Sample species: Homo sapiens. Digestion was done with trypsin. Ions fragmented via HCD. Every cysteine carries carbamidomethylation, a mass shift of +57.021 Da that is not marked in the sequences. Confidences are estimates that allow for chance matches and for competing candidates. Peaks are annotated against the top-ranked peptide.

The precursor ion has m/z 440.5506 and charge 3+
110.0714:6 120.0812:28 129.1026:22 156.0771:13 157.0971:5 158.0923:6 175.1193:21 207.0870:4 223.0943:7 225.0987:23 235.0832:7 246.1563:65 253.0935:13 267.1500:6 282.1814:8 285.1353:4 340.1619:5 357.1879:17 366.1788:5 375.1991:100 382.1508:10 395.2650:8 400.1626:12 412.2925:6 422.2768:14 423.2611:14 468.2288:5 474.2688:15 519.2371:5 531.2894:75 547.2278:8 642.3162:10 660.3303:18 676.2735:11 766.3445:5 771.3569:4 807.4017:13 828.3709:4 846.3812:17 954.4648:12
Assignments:
* 110.07 = imm(H)
* 120.08 = imm(F)
* 129.10 = internal GV-CO
* 157.10 = internal GV
* 158.09 = y1-NH3
* 175.12 = y1
* 225.10 = internal N(+0.98)H-CO
* 246.16 = y2
* 253.09 = internal N(+0.98)H
* 285.14 = internal HF
* 357.19 = y3-H2O
* 366.18 = b3
* 375.20 = y3
* 400.16 = internal N(+0.98)HF
* 474.27 = y4
* 531.29 = y5
* 547.23 = internal N(+0.98)HFF
* 660.33 = y6
* 807.40 = y7
* 828.37 = b7-H2O
* 846.38 = b7
* 954.46 = y8
Best candidate: LN(+0.98)HFFEGVEAR (99%)
Modified residues: deamidation on N2
Precursor mass error: -0.5 ppm
Protein: Exocyst complex component 1 (EXOC1, Q9NV70)
Protein's organism: Homo sapiens
Stretches of unproven order: L1-H3